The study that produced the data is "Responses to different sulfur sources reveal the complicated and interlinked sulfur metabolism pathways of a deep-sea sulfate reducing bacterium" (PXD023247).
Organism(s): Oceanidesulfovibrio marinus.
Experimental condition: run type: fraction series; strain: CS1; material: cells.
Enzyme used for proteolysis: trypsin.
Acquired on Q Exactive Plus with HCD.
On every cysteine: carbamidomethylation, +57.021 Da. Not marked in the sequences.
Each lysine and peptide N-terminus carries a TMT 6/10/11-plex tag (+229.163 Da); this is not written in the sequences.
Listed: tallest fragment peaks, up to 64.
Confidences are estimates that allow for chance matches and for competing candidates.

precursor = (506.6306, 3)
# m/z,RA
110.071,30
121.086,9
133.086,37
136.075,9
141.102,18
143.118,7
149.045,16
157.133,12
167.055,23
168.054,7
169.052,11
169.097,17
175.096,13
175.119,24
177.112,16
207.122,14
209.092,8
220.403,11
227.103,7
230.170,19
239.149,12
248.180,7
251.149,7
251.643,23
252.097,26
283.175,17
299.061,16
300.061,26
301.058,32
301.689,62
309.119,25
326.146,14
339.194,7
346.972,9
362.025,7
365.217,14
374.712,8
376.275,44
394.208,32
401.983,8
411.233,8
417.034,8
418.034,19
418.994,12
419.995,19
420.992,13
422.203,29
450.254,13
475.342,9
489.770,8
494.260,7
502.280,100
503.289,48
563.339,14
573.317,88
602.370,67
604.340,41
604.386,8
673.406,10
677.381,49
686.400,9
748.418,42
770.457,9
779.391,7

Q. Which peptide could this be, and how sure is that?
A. YGINAPAPEK (confidence 99%)

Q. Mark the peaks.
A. 136.08 Y immonium; 230.17 whole tag; 301.69 y3++; 376.28 y1; 450.25 b2; 563.34 b3; 602.37 y3; 673.41 y4; 677.38 b4; 748.42 b5; 770.46 y5

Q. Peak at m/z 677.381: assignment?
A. m/z 677.381 is assigned as b4, that is, the first 4 residues (YGIN), charge 1+.

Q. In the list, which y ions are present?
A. y1, y3, y4 and y5.

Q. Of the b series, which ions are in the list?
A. b2, b3, b4 and b5.